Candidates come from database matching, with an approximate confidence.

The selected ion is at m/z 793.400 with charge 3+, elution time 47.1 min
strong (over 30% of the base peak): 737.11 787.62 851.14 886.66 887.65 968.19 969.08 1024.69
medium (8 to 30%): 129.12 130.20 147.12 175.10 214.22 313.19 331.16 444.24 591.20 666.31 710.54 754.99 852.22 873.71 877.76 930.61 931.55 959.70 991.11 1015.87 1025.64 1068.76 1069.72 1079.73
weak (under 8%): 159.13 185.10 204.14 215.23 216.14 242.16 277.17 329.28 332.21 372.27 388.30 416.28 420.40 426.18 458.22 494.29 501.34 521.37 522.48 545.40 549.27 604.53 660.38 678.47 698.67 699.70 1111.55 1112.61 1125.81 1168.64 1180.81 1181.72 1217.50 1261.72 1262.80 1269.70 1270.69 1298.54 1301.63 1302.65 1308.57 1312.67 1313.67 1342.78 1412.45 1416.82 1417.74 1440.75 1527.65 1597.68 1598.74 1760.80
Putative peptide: DSQLYALDYETLTRPHSGRR (prob. 99%)
Elemental formula: C102H160N32O34
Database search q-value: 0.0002
Precursor neutral mass: 2377.178 Da
Labelled peaks: 968.19 = y16^2, 886.66 = y15^2, 787.62 = prec-18^3, 1024.69 = y17^2 or b18^2, 851.14 = y14^2, 737.11 = y12^2, 331.16 = y2 or b3, 175.10 = y1, 444.24 = b4, 877.76 = y15-18^2, 1079.73 = y9, 313.19 = b3-18 or y2-18, 678.47 = b6, 1180.81 = y10, 660.38 = b6-18, 185.10 = b2-18, 388.30 = y3, 416.28 = a4, 458.22 = y4-17, 426.18 = b4-18, 1181.72 = y10 iso1

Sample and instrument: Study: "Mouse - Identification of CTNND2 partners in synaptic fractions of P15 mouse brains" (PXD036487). The sample material stems from Mus musculus. Conditions of this sample: strain: Swiss; material: brain synaptic membrane fraction; time: postnatal day 15. Protease used: trypsin. The measurements used Orbitrap Fusion as the mass spectrometer and HCD for fragmentation. Fragment m/z values are accurate only to about 0.5.